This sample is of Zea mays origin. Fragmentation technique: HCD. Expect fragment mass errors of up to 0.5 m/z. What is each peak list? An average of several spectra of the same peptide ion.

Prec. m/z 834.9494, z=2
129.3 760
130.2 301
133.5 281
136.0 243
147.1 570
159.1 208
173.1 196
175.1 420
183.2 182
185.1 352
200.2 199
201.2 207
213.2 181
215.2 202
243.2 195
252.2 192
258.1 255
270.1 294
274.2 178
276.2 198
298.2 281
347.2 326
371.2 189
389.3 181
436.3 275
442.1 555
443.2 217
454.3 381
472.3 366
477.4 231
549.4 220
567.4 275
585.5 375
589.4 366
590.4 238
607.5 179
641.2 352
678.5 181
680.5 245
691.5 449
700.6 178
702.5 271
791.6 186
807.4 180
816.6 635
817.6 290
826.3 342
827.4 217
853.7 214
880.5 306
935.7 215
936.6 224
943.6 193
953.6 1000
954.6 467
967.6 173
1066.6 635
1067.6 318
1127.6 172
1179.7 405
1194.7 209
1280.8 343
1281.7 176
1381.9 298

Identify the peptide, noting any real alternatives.
SSITTLLHNLNQAEK (high, 99%)

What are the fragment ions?
y(2) = 276.2 | y(3) = 347.2 | y(5) = 589.4 | y(6) = 702.5 | y(7) = 816.6 | y(8) = 953.6 | y(8)++ = 477.4 | y(9) = 1066.6 | y(10) = 1179.7 | y(11) = 1280.8 | y(11)++ = 641.2 | y(12) = 1381.9 | y(12)++ = 691.5 | y(14)++ = 791.6 | b(2) = 175.1 | b(4) = 389.3 | b(8) = 853.7 | b(9) = 967.6 | b(11) = 1194.7 | b(3)-H2O = 270.1 | b(4)-H2O = 371.2 | b(5)-H2O = 472.3 | b(6)-H2O = 585.5 | y(1) or a(2) = 147.1 | prec-H2O++ = 826.3 | y(7) iso1 = 817.6 | y(8) iso1 = 954.6 | y(9) iso1 = 1067.6 | y(11) iso1 = 1281.7